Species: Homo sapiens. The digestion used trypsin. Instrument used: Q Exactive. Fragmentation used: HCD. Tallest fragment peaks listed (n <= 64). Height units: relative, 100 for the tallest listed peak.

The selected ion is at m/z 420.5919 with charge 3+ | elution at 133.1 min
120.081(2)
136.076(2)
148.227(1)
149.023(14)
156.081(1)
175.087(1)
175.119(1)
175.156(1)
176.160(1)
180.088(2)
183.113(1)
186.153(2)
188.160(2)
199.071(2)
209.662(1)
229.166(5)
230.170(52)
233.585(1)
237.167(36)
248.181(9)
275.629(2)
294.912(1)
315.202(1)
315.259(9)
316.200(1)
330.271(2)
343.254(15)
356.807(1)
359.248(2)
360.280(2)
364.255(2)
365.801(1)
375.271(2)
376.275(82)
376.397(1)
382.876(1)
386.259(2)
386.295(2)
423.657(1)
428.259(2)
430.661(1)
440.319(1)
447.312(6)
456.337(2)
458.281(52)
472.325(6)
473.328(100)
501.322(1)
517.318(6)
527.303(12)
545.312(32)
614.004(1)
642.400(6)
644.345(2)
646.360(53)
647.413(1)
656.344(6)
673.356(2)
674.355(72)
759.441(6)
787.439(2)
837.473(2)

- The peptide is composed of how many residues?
  The peptide is 7 residues long.

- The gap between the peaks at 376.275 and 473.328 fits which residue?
  Here the gap is 97.053, a match for proline (P) with its residue mass of 97.053.

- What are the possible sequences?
  (tmt)-DLSELPK(tmt)
Certainty: fairly high

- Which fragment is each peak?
  whole tag (230.170) | y2++ (237.167) | y1-NH3+ (359.248) | y1+ (376.275) | b2+ (458.281) | y2+ (473.328) | a3+ (517.318) | b3-H2O+ (527.303) | b3+ (545.312) | a4+ (646.360) | b4-H2O+ (656.344) | b4+ (674.355) | a5+ (759.441) | b5+ (787.439)

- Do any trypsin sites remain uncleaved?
  None were missed.

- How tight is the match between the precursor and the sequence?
  Error 0.0 ppm vs. calculated m/z 420.5919.

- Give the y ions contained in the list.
  y1 and y2.